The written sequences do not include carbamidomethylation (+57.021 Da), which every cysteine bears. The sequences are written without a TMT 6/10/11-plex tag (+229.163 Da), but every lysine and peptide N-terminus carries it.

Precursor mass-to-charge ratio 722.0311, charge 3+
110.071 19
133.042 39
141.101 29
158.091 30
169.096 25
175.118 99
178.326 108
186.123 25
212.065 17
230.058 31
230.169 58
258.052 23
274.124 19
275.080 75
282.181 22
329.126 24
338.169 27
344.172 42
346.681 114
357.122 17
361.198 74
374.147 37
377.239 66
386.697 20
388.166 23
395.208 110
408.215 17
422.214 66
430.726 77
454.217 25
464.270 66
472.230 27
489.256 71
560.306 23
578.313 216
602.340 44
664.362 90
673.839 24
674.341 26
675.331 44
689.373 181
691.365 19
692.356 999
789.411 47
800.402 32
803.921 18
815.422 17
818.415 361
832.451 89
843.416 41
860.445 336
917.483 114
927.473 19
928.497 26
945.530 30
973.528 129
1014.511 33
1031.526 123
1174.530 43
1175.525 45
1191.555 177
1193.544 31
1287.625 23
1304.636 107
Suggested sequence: FSNNPALCNVESIQWR
Match probability: 99%
Mods: only the fixed ones
Molecular formula: C92[13C]4H147N26[15N]O28S
Error: -0.9 ppm
Matched intensity: 82%
Backbone bonds with an ion: 15 of 15
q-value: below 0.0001
Species: Homo sapiens
Measured neutral mass: 2163.071 Da
Residues the ladder does not order: none
Ion assignments:
110.071 19 unknown
133.042 39 C(cam) immonium
141.101 29 internal-PA-CO
158.091 30 y1-NH3
169.096 25 internal-PA
175.118 99 y1
178.326 108 unknown
186.123 25 unknown
212.065 17 unknown
230.058 31 unknown
230.169 58 intact tag
258.052 23 unknown
274.124 19 internal-LC
275.080 75 internal-CN
282.181 22 internal-PAL
329.126 24 unknown
338.169 27 unknown
344.172 42 y2-NH3
346.681 114 unknown
357.122 17 unknown
361.198 74 y2
374.147 37 internal-CNV
377.239 66 b1
386.697 20 unknown
388.166 23 internal-LCN
395.208 110 unknown
408.215 17 unknown
422.214 66 unknown
430.726 77 unknown
454.217 25 unknown
464.270 66 b2
472.230 27 y3-NH3
489.256 71 y3
560.306 23 b3-H2O
578.313 216 b3
602.340 44 y4
664.362 90 a4
673.839 24 unknown
674.341 26 b4-H2O
675.331 44 b4-NH3
689.373 181 y5
691.365 19 unknown
692.356 999 b4
789.411 47 b5
800.402 32 y6-H2O
803.921 18 unknown
815.422 17 unknown
818.415 361 y6
832.451 89 a6
843.416 41 b6-NH3
860.445 336 b6
917.483 114 y7
927.473 19 unknown
928.497 26 unknown
945.530 30 a7
973.528 129 b7
1014.511 33 unknown
1031.526 123 y8
1174.530 43 y9-NH3
1175.525 45 y9-NH3 M+1
1191.555 177 y9
1193.544 31 unknown
1287.625 23 y10-NH3
1304.636 107 y10

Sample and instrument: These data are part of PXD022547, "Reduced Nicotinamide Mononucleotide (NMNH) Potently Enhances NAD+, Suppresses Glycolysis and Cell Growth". Material from Homo sapiens was analysed. Experimental condition: material: cultured cells. Digestion enzyme: trypsin. Instrument: Orbitrap Fusion Lumos; fragmentation: HCD.